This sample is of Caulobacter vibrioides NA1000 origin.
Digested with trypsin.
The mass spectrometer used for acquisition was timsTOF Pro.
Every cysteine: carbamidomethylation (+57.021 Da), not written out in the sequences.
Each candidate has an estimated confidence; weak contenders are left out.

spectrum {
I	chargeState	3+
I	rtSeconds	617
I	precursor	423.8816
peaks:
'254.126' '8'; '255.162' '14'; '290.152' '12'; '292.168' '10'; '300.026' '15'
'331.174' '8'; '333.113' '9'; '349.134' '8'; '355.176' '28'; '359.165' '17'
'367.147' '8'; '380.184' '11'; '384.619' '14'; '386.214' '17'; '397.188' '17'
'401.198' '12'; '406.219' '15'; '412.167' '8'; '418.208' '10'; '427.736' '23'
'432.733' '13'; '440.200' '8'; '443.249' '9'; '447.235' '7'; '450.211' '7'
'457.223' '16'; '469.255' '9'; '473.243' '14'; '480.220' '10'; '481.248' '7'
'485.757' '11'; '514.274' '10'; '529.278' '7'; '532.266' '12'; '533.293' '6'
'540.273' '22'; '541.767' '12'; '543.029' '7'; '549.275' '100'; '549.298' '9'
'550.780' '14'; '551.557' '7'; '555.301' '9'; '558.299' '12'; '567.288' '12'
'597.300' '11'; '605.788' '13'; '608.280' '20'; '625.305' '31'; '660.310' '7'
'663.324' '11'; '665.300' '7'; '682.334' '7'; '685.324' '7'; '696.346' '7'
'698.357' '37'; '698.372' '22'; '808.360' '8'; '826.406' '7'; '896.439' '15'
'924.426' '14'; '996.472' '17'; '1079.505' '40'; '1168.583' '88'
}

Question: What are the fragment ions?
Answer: 549.275: y9^2; 1168.583: y10; 698.357: y6; 427.736: y7^2; 540.273: y9-18^2; 359.165: y3-17; 473.243: y4; 418.208: precursor-17^3

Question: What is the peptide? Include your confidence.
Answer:
- TAQDRPQPSNR	confident

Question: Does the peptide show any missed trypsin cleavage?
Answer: Missed cleavages: none.

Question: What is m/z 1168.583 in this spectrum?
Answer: The signal at m/z 1168.583 is annotated y10: the last 10 residues (AQDRPQPSNR), charge 1+.

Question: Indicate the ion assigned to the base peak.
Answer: Identity of m/z 549.275: y9^2 - the last 9 residues (QDRPQPSNR), charge 2+.

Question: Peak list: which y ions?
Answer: y4, y6, y7, y9 and y10.